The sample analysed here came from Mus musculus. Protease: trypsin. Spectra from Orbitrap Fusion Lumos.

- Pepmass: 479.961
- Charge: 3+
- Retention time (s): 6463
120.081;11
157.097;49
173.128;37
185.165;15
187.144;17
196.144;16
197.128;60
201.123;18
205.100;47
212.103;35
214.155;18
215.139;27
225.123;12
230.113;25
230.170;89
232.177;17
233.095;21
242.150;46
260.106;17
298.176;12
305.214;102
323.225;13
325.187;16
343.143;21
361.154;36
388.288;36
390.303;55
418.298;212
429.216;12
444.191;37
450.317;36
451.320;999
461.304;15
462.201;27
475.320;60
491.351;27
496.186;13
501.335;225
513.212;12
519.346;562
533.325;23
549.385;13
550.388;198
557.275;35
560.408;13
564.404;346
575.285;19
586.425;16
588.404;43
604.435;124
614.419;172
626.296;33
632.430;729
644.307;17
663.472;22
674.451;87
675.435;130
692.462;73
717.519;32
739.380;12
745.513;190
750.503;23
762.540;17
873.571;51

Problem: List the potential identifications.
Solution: TMQTLLSLVK[TMTpro] (confident)

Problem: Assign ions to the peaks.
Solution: 205.100 is a2 | 233.095 is b2 | 305.214 is intact tag | 343.143 is b3-18 | 361.154 is b3 | 444.191 is b4-18 | 451.320 is y1 | 462.201 is b4 | 550.388 is y2 | 557.275 is b5-18 | 575.285 is b5 | 663.472 is y3 | 750.503 is y4

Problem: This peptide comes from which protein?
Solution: Hypoxanthine-guanine phosphoribosyltransferase (Hprt1, P00493), residues 142 to 151.

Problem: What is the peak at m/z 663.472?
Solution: Identity of m/z 663.472: y3 - the last 3 residues (LVK), charge 1+.